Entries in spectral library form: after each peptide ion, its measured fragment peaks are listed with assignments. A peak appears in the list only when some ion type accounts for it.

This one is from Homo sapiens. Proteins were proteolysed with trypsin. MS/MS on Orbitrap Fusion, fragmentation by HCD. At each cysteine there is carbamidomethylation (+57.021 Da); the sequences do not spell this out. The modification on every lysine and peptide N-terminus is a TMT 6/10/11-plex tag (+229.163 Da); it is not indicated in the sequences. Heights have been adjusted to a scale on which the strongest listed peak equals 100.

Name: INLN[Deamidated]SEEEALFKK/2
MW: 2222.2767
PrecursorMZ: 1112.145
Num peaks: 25
230.17 68 cleaved tag
315.26 18 a1
343.25 30 b1
376.28 23 y1
457.30 36 b2
542.39 16 a3
570.38 24 b3
685.41 100 b4
733.53 20 y2
769.95 31 y9 2+
880.60 21 y3
941.02 8 y12 2+
941.52 10 y12 2+ iso1
993.69 10 y4
1064.72 15 y5
1103.14 27 prec-H2O 2+
1103.64 43 prec-NH3 2+
1159.57 10 b8
1193.77 9 y6
1230.60 8 b9
1322.81 11 y7
1343.69 10 b10
1538.88 74 y9
1653.91 31 y10
1881.04 13 y12
Confidence in the match: secure

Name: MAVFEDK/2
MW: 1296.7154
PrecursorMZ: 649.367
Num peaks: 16
120.08 10 Imm-F
230.17 100 cleaved tag
333.22 16 a1
361.21 37 b1
376.28 92 y1
432.25 45 b2
491.30 13 y2
531.32 39 b3
620.35 14 y3
640.36 9 prec-H2O 2+
678.38 15 b4
767.41 44 y4
807.43 17 b5
866.48 23 y5
922.45 43 b6
937.52 36 y6
Confidence in the match: secure